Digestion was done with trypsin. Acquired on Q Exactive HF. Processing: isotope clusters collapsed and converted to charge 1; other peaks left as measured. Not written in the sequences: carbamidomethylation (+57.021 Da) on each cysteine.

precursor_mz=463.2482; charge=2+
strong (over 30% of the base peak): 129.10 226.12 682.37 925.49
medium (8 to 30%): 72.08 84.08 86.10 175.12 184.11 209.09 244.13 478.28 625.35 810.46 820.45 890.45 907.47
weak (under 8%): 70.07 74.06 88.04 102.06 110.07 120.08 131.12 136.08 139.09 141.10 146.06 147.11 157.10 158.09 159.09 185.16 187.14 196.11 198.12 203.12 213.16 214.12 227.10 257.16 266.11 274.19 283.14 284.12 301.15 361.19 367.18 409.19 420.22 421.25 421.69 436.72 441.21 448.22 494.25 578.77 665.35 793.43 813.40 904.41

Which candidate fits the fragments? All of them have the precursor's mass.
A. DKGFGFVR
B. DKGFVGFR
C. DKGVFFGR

The answer is A.

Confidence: 99%
Assignments: y6+ at 682.37 | p+ at 925.49 | b2-H2O+ at 226.12 | y7+ at 810.46 | y4+ at 478.28 | y5+ at 625.35 | immonium K-NH3 at 84.08 | b2+ at 244.13 | y1+ at 175.12 | immonium V at 72.08 | y7-NH3+ at 793.43 | b2-NH3+ at 227.10 | immonium F at 120.08 | b3-H2O+ at 283.14 | b3+ at 301.15 | a4+ at 420.22 | y3+ at 421.25 | b7-H2O++ at 367.18 | y2-NH3+ at 257.16 | y2+ at 274.19 | a1+ at 88.04 | b3-NH3+ at 284.12 | y1-NH3+ at 158.09 | b4+ at 448.22 | y6-NH3+ at 665.35 | internal GFGF at 409.19